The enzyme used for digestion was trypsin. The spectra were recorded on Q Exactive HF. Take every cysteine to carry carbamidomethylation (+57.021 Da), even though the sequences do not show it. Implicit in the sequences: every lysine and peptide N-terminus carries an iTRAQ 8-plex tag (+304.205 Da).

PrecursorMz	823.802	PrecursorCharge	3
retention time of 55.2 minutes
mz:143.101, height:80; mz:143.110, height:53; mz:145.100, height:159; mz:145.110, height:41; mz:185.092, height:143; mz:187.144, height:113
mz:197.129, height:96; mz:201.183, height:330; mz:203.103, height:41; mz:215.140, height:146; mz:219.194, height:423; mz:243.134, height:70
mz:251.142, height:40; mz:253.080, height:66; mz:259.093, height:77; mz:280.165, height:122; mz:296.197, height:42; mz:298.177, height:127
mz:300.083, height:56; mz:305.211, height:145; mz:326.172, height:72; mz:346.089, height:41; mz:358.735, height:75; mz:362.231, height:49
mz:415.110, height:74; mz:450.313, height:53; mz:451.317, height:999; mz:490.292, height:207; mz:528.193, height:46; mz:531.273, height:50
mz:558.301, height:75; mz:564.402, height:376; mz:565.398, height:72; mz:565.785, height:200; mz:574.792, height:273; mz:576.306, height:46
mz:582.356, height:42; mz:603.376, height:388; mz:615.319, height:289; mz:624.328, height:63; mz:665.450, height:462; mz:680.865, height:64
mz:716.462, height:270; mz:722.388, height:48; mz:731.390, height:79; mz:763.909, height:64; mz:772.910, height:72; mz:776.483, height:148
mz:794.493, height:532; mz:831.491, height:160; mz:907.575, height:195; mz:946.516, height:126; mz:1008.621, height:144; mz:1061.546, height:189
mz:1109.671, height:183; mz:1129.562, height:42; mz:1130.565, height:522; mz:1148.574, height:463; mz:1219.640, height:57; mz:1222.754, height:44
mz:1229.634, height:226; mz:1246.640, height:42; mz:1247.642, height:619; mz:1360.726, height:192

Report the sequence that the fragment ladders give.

Converting the precursor at m/z 823.802 (3+) to neutral mass gives 2468.384 Da.

y series | from C-terminus | start H2O + H+ (19.018):
y1 451.317: +432.299 = K(+304.21)
y2 564.402: +113.085 = L/I
y3 665.450: +101.048 = T
y4 794.493: +129.043 = E
y5 907.575: +113.082 = L/I
y6 1008.621: +101.046 = T
y7 1109.671: +101.050 = T
y8 1222.754: +113.083 = L/I
What remains between the final y ion and the whole peptide (MH+)? 1246.64 = unidentified residues

b series, read from the N-terminus, starting from a proton (1.007):
b1 362.231: +361.224 = G with the terminal +304.21
b2 490.292: +128.061 = Q
b3 603.376: +113.084 = L/I
b4 716.462: +113.086 = L/I
b5 831.491: +115.029 = D
b6 946.516: +115.025 = D
b7 1061.546: +115.030 = D
b8 1148.574: +87.028 = S
b9 1247.642: +99.068 = V
b10 1360.726: +113.084 = L/I

GQILDDDSVITTLETLK matches; calculated mass 2468.384 Da. The ladders do not distinguish L from I.

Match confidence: 0.99
Identified fragments:
185.092,int. TT-18
187.144,int. IT-28
197.129,int. IT-18
203.103,int. TT
215.140,int. IT
243.134,int. LE
305.211,tag ion
346.089,int. DDD
362.231,b1
451.317,y1
490.292,b2
564.402,y2
603.376,b3
665.450,y3
716.462,b4
776.483,y4-18
794.493,y4
831.491,b5
907.575,y5
946.516,b6
1008.621,y6
1061.546,b7
1109.671,y7
1130.565,b8-18
1148.574,b8
1219.640,a9
1222.754,y8
1229.634,b9-18
1247.642,b9
1360.726,b10